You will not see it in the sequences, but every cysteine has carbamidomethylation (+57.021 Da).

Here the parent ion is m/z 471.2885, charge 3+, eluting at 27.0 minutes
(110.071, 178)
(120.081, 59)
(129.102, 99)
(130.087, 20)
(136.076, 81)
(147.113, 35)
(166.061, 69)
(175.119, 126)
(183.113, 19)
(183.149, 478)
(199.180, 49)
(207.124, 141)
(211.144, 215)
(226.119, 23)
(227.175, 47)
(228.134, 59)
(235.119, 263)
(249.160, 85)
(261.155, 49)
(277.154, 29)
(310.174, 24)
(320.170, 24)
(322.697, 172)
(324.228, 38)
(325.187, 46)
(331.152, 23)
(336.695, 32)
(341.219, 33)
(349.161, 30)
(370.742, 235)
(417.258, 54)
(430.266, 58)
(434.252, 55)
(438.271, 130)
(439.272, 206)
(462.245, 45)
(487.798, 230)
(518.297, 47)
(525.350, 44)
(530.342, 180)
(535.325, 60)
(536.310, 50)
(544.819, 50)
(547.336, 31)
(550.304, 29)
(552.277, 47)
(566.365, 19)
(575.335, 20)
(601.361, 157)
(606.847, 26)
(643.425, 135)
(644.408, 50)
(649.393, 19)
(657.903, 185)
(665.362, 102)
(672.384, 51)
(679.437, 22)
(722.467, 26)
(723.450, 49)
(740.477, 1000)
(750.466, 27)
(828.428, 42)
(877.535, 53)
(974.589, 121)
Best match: PLLNPHPLINKR (prob. 99%)
Monoisotopic mass: 1410.8460 Da
Backbone bonds with an ion: 10 of 11
Measured neutral mass: 1410.844 Da
Residues the ladder does not order: N10-K11
Peaks accounted for: 740.477 = y6 | 183.149 = a2 | 235.119 = int PH | 370.742 = y6^2 | 487.798 = y8^2 | 211.144 = b2 | 439.272 = y7^2 | 657.903 = y11^2 | 530.342 = y4 | 110.071 = Imm-H | 601.361 = y10^2 | 207.124 = int PH-CO | 643.425 = y5 | 438.271 = b4 | 175.119 = y1 | 974.589 = y8 | 535.325 = b5 | 228.134 = int LN | 417.258 = y3 | 877.535 = y7 | 672.384 = b6 | 544.819 = y9^2 | 536.310 = y9-NH3^2 | 199.180 = int LL-CO | 723.450 = y6-NH3 | 227.175 = int LL | 518.297 = b5-NH3 | 325.187 = int LNP | 462.245 = int LNPH | 324.228 = b3 | 341.219 = int LLN | 336.695 = b6^2 | 349.161 = int NPH | 566.365 = int PLINK | 649.393 = y11-NH3^2

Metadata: Recorded for this sample: run type: standard. How were the ions fragmented? By HCD. The sample consists of synthetic peptides.